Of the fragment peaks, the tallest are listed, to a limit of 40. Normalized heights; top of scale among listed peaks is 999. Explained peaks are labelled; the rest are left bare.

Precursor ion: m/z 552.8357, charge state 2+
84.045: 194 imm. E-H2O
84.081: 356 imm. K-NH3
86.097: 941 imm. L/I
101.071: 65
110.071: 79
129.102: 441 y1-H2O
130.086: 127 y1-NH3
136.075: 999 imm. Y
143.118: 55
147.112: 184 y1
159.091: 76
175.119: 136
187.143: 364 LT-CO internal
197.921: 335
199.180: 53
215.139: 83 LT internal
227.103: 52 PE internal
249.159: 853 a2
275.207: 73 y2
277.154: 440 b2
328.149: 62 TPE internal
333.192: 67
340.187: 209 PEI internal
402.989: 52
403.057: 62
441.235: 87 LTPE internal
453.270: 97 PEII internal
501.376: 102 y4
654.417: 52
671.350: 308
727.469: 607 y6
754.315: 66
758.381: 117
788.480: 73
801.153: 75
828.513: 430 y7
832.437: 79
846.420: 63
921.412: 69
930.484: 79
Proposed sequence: YLTPEIIKK (prob. 0.99)
Monoisotopic mass: 1103.6590 Da | Precursor mass error: -2.0 ppm | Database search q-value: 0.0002 | Neutral mass: 1103.657 Da | Order taken from the database: Y1-L2, P4-E5

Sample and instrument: This one is from Schistosoma mansoni. Sample details: material: esophageal fragment of adult worm; time: adult, 45 days after mouse infection. Proteolysis: trypsin. The measurements were made on Q Exactive HF.